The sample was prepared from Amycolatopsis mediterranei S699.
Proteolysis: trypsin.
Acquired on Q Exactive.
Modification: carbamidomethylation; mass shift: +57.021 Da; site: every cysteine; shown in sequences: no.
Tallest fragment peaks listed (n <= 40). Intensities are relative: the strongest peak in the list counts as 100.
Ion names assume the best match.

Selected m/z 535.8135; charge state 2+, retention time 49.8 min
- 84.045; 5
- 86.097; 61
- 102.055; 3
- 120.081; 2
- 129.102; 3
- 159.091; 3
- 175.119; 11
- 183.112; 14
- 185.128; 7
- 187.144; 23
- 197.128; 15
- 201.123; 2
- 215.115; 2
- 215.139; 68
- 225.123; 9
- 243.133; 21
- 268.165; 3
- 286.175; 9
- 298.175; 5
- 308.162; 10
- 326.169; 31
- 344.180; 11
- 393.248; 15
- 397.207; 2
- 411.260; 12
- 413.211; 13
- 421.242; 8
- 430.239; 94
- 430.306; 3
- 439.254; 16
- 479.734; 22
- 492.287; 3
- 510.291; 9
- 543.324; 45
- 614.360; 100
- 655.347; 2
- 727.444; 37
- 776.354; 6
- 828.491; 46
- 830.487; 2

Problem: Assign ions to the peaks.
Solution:
| m/z | ion |
|---|---|
| 84.045 | immonium E-H2O |
| 86.097 | immonium L/I |
| 102.055 | a1 |
| 175.119 | y1 |
| 185.128 | int. LA |
| 215.139 | a2 |
| 225.123 | b2-H2O |
| 243.133 | b2 |
| 268.165 | int. TLA-H2O |
| 286.175 | int. TLA |
| 326.169 | b3-H2O |
| 344.180 | b3 |
| 413.211 | y4-NH3 |
| 430.239 | y4 |
| 439.254 | b4-H2O |
| 510.291 | b5-H2O |
| 543.324 | y5 |
| 614.360 | y6 |
| 727.444 | y7 |
| 828.491 | y8 |

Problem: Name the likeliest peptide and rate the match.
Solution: ELTLALPASR
Conf.: high

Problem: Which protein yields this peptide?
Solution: Aldose 1-epimerase (RAM_43300, A0A9R0P693), residues 168 to 177.

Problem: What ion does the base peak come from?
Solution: The peak at m/z 614.360 is the ion y6, which here means the last 6 residues (ALPASR), charge 1+.

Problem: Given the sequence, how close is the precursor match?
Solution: m/z calculated: 535.8139. Resulting error: -0.7 ppm.